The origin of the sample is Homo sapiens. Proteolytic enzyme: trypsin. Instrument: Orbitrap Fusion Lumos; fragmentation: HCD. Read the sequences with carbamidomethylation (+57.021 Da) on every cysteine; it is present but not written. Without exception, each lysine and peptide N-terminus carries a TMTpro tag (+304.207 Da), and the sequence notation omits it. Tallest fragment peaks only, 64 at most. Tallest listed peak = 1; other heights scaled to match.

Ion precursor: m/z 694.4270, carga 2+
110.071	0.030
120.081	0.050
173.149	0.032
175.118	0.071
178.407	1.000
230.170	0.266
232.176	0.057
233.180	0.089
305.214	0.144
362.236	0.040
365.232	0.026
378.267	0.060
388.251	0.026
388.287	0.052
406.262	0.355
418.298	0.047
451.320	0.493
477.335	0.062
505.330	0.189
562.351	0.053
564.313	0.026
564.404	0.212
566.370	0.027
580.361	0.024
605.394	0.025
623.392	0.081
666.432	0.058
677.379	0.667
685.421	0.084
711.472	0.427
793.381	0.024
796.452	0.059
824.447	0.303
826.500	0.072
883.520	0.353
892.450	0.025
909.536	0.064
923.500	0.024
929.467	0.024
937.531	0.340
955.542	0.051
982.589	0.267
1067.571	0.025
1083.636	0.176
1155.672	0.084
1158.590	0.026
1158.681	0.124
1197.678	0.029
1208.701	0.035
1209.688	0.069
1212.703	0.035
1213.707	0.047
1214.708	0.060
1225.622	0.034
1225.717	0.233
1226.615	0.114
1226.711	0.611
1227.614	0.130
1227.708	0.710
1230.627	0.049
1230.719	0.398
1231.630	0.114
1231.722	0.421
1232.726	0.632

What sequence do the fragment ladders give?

The neutral mass is 1386.839 Da for the 2+ precursor at m/z 694.4270.

y ladder, read from the C-terminal end, beginning with water plus a proton (19.018):
y1 451.320: +432.302 = K(+304.21)
y2 564.404: +113.084 = L/I
y3 711.472: +147.068 = F
y4 826.500: +115.028 = D
y5 883.520: +57.020 = G
y6 982.589: +99.069 = V
Interval from the last y ion to the full peptide (MH+): 405.26 = T with the terminal +304.21

The b-ion series, read from the N-terminus, with a start of 1.007 (one proton):
b1 406.262: +405.255 = T with the terminal +304.21
b2 505.330: +99.068 = V
b3 562.351: +57.021 = G
b4 677.379: +115.028 = D
b5 824.447: +147.068 = F
b6 937.531: +113.084 = L/I
MH+ - H2O - last b ion: 432.31 = K(+304.21)

The spectrum is assigned to TVGDFLK, calculated mass 1386.837 Da. The mass differences alone cannot distinguish L from I.

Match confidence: secure
Fragment assignments: F immonium 120.081, tag ion 305.214, a1 378.267, b1 406.262, y1 451.320, a2 477.335, b2 505.330, b3 562.351, y2 564.404, b4 677.379, prec-H2O++ 685.421, y3 711.472, a5 796.452, b5 824.447, y4 826.500, y5 883.520, a6 909.536, b6 937.531, y6 982.589